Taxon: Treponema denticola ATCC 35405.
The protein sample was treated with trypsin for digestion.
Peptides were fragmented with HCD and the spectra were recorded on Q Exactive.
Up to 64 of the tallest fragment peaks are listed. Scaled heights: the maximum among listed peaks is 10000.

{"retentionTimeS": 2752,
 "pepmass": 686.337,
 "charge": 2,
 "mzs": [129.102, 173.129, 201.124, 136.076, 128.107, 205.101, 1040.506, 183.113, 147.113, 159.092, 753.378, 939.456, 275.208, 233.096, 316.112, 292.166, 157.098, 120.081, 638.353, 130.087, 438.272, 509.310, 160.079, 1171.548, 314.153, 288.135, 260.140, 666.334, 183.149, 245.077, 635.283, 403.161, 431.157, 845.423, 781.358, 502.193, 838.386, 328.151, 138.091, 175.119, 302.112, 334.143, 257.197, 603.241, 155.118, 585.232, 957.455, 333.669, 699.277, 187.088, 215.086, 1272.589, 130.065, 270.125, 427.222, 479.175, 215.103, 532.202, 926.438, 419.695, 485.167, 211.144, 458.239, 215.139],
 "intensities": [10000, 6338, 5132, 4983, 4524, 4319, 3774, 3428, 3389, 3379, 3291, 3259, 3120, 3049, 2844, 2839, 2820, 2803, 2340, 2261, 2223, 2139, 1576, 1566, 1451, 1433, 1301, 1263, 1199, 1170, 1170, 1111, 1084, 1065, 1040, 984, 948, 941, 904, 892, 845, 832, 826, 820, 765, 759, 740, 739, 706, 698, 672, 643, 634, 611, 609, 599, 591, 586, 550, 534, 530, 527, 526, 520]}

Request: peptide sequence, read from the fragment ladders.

In neutral form, the 2+ precursor at m/z 686.337 has a mass of 1370.659 Da.

y series, C-terminal residue first, counted from water plus a proton (19.018):
y1 147.113: +128.095 = K
y2 275.208: +128.095 = K
y3 438.272: +163.064 = Y
y4 509.310: +71.038 = A
y5 638.353: +129.043 = E
y6 753.378: +115.025 = D
y7 939.456: +186.078 = W
y8 1040.506: +101.050 = T
y9 1171.548: +131.042 = M
y10 1272.589: +101.041 = T
Delta mass, final y ion to intact peptide (MH+): 99.08 = V

The match is the peptide VTMTWDEAYKK. Its calculated mass is 1370.654 Da.

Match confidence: 99%
Labelled peaks:
129.102	y1-H2O+
173.129	a2+
201.124	b2+
136.076	imm. Y
205.101	int. TM-CO
1040.506	y8+
183.113	b2-H2O+
147.113	y1+
159.092	imm. W
753.378	y6+
939.456	y7+
275.208	y2+
233.096	int. TM
316.112	int. DEA
292.166	int. YK
638.353	y5+
130.087	y1-NH3+
438.272	y3+
509.310	y4+
1171.548	y9+
314.153	b3-H2O+
288.135	int. TW
260.140	int. TW-CO
245.077	int. DE
403.161	int. TWD
431.157	int. WDE
502.193	int. WDEA
302.112	int. WD
334.143	int. TMT
257.197	y2-H2O+
215.086	int. TM-H2O
1272.589	y10+
270.125	int. TW-H2O
479.175	int. DEAY
532.202	int. TWDE